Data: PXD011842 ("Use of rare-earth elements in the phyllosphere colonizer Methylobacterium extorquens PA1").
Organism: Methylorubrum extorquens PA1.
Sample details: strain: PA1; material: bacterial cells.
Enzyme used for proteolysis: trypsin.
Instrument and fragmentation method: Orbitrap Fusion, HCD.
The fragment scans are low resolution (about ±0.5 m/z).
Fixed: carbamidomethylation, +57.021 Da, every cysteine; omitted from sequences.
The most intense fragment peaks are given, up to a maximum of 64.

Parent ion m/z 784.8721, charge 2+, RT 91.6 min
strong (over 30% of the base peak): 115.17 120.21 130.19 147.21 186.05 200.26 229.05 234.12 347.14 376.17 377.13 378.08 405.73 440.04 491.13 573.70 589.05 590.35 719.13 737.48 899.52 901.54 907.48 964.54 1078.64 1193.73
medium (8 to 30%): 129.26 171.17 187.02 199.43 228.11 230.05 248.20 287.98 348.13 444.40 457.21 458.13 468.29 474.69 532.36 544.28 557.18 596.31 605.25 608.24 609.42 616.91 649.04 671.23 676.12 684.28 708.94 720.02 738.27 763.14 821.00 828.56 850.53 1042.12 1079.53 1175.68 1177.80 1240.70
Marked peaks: y1 = 147.21, y2 = 234.12, y3 = 347.14, y5 = 590.35, y6 = 737.48, y7 = 850.53, y8 = 907.48, y9 = 964.54, y10 = 1078.64, y11 = 1193.73, b1 = 115.17, b2 = 229.05, b3 = 376.17, b4 = 491.13, b5 = 605.25, y1-H2O = 129.26, y4-H2O = 457.21, y11-H2O = 1175.68, F immonium = 120.21, y10+i = 1079.53
Assignment: (+43.01)-ANFDNGGLFDQLSK
Reliability: 0.90
Elemental formula: C68H101N19O24; Bonds covered: 12 of 13; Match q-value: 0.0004; Order not shown by the fragments: D10-Q11